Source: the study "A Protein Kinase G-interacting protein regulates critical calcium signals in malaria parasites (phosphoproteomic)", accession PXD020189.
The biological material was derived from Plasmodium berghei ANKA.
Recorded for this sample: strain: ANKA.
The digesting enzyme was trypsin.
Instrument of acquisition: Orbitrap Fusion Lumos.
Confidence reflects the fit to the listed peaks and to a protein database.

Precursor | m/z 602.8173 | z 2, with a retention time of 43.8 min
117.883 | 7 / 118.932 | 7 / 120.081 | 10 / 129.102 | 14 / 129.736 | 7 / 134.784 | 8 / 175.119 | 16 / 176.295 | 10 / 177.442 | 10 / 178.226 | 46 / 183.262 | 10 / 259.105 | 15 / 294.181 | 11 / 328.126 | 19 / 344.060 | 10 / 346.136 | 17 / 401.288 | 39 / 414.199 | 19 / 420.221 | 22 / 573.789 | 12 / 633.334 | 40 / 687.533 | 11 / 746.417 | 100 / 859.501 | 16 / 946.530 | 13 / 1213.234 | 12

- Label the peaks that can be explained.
  y1 +R 175.119, y4 +TSG 420.221, y6 +NV 633.334, y7 +I 746.417, y8 +I 859.501, y9 +S 946.530, b3 +SGN 259.105, b4 +S 346.136, b4-H2O 328.126

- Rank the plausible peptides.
  * SGNSIINVTSGR (confident)

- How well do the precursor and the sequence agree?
  Theory gives m/z 602.8177; the error is then -0.6 ppm.

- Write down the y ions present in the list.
  y1, y4, y6, y7, y8 and y9.

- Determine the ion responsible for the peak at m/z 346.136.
  mz=346.136; ion=b4; description=the first 4 residues (SGNS), charge 1+

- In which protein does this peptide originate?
  Cilia- and flagella-associated protein 61 N-terminal domain-containing protein (PBANKA_1450400, A0A509ASL6), residues 783 to 794.